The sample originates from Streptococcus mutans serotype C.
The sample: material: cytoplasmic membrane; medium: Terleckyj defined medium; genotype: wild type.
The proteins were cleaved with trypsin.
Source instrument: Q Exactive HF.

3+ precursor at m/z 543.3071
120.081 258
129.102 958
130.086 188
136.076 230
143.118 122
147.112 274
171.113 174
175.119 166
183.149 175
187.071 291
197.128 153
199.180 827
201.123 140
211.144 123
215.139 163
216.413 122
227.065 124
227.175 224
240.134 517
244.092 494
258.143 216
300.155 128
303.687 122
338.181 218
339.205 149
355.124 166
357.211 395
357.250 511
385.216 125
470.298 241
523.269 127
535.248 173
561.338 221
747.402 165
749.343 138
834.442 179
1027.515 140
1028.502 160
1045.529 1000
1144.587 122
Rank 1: LLEKVPNSGEGFPLK
P(correct): 0.99
Modifications: none; Intensity explained: 75%; Bonds covered: 7 of 14; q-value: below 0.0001; Protein: DUF1831 domain-containing protein (IGS65_002985, A0AAX1K4L7); Residues: 45-59; Organism: Streptococcus mutans; Order not shown by the fragments: E3-K4, P6-S8, G9-E10, G11-F12, P13-L14
Peak labels: y1 147.11, y3 357.25, y5 561.34, y7 747.40, y10 1045.53, y10++ 523.27, y11 1144.59, b2 227.18, y1-H2O 129.10, y1-NH3 130.09, y10-H2O 1027.52, y10-NH3 1028.50, a2 199.18, internal PL-CO 183.15, internal GE 187.07, internal VP 197.13, internal PL 211.14, internal EK-H2O 240.13, internal GEG 244.09, internal EK 258.14, internal EKV 357.21, internal LEKV 470.30, immonium F 120.08